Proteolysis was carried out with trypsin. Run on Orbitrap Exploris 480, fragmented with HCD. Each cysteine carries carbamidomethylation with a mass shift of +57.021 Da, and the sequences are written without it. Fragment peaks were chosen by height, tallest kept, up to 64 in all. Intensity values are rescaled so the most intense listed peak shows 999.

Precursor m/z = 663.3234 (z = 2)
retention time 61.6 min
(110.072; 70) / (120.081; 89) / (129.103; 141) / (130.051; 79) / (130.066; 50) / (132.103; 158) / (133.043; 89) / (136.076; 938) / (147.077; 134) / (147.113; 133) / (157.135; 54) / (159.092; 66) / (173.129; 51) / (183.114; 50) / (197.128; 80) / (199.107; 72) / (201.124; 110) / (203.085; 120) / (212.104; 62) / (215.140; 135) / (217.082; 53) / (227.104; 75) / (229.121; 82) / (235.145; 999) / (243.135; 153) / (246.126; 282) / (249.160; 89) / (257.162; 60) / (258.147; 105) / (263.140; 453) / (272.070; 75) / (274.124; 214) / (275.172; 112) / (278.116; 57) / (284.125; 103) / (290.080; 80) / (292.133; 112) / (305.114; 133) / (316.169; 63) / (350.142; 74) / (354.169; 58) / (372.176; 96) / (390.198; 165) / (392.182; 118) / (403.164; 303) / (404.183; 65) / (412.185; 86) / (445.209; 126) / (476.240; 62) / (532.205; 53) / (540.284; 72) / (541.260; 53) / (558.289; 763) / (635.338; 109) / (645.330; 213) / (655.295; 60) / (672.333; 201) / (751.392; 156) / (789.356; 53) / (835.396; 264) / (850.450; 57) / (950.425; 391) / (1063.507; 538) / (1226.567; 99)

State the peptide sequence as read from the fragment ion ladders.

The precursor appears at m/z 663.3234 with charge 2+; its neutral mass is 1324.632 Da.

Starting from water plus a proton (19.018), the y series reads from the C-terminus:
y1 147.113: +128.095 = K
y2 275.172: +128.059 = Q
y3 390.198: +115.026 = D
y5 558.289: +168.091 = possibly A + P
y6 672.333: +114.044 = N
y7 835.396: +163.063 = Y
y8 950.425: +115.029 = D
y9 1063.507: +113.082 = L/I
y10 1226.567: +163.060 = Y
MH+ minus the last y ion: 99.07 = V

Reading, N- to C-terminus: VYLDYN[168.091 Da]DQK (unresolved stretches are given as masses). Any L could be I.

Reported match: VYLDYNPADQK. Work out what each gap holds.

PA accounts for the 168.091 gap (calc. 168.090).
Its calculated mass is 1324.630 Da, and the precursor gives 1324.632.

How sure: confident
Labelled peaks:
y1	147.11
y2	275.17
y3	390.20
y5	558.29
y6	672.33
y7	835.40
y8	950.43
y9	1063.51
y10	1226.57
b2	263.14
y1-H2O	129.10
y2-H2O	257.16
y2-NH3	258.15
y5-H2O	540.28
y5-NH3	541.26
a2	235.15
internal-LD-CO	201.12
internal-NP	212.10
internal-LD	229.12
internal-YN	278.12
internal-PAD	284.13
internal-YLD	392.18
internal-PADQ	412.19
immonium Y	136.08